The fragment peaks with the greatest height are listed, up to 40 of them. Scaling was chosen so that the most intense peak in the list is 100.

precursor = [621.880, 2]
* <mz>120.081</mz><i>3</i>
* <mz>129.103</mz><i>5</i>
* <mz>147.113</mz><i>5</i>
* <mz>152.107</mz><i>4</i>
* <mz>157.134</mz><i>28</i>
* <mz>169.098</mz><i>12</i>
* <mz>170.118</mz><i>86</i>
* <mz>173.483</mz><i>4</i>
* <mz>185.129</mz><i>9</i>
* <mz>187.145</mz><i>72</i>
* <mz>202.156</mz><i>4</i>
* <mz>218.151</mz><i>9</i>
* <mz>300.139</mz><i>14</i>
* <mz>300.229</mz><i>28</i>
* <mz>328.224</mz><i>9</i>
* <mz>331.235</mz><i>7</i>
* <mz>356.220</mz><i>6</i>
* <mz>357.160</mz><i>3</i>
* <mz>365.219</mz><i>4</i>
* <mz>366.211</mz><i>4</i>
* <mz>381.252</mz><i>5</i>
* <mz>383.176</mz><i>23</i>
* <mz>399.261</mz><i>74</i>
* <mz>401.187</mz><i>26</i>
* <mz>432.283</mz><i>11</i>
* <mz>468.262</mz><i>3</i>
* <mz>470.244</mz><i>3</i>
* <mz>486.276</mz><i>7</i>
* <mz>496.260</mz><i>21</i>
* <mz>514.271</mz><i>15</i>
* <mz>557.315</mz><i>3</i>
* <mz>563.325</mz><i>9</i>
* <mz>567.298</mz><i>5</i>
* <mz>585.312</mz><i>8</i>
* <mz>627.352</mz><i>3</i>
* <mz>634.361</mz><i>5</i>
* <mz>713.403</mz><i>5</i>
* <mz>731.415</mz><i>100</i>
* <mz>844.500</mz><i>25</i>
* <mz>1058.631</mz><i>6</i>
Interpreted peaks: 147.113 = y1 +K, 218.151 = y2 +A, 331.235 = y3 +I, 432.283 = y4 +T, 563.325 = y5 +M, 634.361 = y6 +A, 731.415 = y7 +P, 366.211 = y7++, 844.500 = y8 +I, 1058.631 = y9 +K[+86.0368], 185.129 = b2 +AL, 399.261 = b3 +K[+86.0368], 129.103 = y1-H2O, 713.403 = y7-H2O, 381.252 = b3-H2O, 157.134 = a2, 169.098 = internal PA, 300.139 = internal PAM, 300.229 = internal LK[+86.0368]-CO, 328.224 = internal LK[+86.0368], 401.187 = internal PAMT, 514.271 = internal PAMTI, 585.312 = internal PAMTIA
Proposed peptides:
1. ALK[+86.0368]IPAMTIAK [fairly high]
Formula: C57H103N13O15S
Cleavages seen: 9 of 10
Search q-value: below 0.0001
Protein: 60 kDa heat shock protein, mitochondrial (Hspd1, P63038)
Taxon: Mus musculus
Residues whose order the peaks leave open: A1-L2

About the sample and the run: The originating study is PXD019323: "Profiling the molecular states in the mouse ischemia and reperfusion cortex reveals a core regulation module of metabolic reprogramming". The sample was obtained from Mus musculus. Enzymatic digestion was performed using trypsin. Fragmentation was carried out by HCD, with Q Exactive Plus as the instrument.